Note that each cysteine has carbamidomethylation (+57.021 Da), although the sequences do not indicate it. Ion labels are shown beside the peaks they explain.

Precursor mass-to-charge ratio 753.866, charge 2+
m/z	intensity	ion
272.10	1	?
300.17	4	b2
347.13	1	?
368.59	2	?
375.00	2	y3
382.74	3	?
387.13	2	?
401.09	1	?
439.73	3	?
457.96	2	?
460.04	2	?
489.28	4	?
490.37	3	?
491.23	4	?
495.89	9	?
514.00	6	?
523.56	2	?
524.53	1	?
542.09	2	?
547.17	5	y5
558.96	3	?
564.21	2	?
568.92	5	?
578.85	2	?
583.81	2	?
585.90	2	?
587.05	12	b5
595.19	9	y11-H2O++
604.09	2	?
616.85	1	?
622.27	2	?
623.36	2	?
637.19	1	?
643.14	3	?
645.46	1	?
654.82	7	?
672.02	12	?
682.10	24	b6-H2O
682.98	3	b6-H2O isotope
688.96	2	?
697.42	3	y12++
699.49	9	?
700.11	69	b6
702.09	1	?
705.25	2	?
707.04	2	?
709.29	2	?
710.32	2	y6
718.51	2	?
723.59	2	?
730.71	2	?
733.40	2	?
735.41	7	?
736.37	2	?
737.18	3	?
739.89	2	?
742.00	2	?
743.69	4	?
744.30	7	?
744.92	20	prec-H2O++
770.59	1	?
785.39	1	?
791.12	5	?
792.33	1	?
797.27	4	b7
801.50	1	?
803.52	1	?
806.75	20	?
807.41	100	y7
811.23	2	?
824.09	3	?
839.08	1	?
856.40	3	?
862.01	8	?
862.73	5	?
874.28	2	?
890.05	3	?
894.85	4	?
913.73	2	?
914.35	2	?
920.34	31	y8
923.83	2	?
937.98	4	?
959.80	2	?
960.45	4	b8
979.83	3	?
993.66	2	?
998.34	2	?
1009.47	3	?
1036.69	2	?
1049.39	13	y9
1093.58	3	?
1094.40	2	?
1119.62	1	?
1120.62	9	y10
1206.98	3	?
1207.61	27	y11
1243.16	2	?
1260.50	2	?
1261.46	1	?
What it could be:
1. LWSAEIPYGDEAR, 99%
Formula: C68H99N17O22
Calculated mass: 1505.7151 Da
Matched intensity: 58%
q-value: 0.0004
Species: Trichococcus patagoniensis
Observed mass: 1505.717 Da
Residues the ladder does not order: G9-D10, E11-R13

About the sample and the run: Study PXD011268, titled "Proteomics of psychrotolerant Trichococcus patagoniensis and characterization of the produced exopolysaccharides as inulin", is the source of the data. Material from Trichococcus patagoniensis was analysed. Sample details: strain: DSM 18806T; material: cells; treatment: growth at 30 °C; extract: French press lysate, in-gel tryptic digest; fraction: gel slice a. The enzyme used for digestion was trypsin. The instrument in this experiment was LTQ Orbitrap; ions were fragmented by CID. The fragment scans are low resolution (about ±0.5 m/z).